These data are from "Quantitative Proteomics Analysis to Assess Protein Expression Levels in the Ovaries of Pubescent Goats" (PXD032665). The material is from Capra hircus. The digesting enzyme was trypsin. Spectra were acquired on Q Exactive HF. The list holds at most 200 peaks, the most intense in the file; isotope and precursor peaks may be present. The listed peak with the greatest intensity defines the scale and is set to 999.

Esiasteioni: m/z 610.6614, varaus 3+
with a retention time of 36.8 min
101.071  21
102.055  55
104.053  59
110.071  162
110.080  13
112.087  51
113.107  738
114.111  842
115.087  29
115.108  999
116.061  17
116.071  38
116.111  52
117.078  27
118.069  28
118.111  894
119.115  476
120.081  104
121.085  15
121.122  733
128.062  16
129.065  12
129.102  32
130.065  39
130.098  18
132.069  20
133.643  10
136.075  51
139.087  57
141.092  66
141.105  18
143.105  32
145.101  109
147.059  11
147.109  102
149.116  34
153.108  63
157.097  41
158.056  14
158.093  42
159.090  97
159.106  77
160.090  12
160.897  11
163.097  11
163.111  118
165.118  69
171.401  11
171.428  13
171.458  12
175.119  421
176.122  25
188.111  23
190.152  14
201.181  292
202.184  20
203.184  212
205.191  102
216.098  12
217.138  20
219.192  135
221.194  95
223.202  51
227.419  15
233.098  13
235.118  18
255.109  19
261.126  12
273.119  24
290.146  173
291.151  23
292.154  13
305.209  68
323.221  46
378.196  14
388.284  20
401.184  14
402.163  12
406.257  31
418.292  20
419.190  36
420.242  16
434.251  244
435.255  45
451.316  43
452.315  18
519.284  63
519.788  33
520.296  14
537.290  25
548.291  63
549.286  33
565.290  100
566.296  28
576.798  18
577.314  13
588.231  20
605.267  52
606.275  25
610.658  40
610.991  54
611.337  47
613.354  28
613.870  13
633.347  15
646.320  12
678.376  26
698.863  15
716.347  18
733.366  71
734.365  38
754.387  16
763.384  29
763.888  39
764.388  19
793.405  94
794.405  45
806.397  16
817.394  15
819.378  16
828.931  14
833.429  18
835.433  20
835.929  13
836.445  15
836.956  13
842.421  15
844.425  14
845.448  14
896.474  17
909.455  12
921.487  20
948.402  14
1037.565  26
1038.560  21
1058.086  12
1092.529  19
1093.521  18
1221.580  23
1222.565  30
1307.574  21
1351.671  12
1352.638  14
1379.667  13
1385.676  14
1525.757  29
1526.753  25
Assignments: y1 +R = 175.119 | y2 +D = 290.146 | y3 +E = 419.190 | y4 +W = 605.267 | y5 +K(+304.21) = 1037.565 | y5(2+) = 519.284 | y6(2+) +D = 576.798 | y7(2+) +I = 633.347 | y8(2+) +M = 698.863 | b1 +(+304.21)-E = 434.251 | b2 +M = 565.290 | b3 +I = 678.376 | b4 +D = 793.405 | b5(2+) +K(+304.21) = 613.354 | y1-17 = 158.093 | y2-17 = 273.119 | y3-18 = 401.184 | y3-17 = 402.163 | y4-17 = 588.231 | y8-17 = 1379.667 | a1 = 406.257 | a2 = 537.290 | precursor(3+) = 610.658 | imm. E = 102.055 | imm. M = 104.053 | imm. R-17 = 112.087 | imm. W = 159.090 | intact tag = 305.209 | reporter ion = 113.107 | reporter ion = 114.111 | reporter ion = 115.108 | reporter ion = 116.111 | reporter ion = 118.111 | reporter ion = 119.115 | reporter ion = 121.122 | y1 M+1 = 176.122 | y2 M+1 = 291.151 | b1 M+1 = 435.255 | y5(2+) M+1 = 519.788 | b2 M+1 = 566.296 | y4 M+1 = 606.275 | precursor(3+) M+1 = 610.991 | b4 M+1 = 794.405 | y5 M+1 = 1038.560
Rank 1: (+304.21)-EMIDK(+304.21)WEDR
Estimated confidence: firm
Molecular formula: C66[13C]14H128N20[15N]2O24S
Calculated mass: 1828.9603 Da
Precursor mass error: +1.1 ppm
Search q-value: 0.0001
Organism: Capra hircus
Measured neutral mass: 1828.962 Da
Residues the ladder does not order: none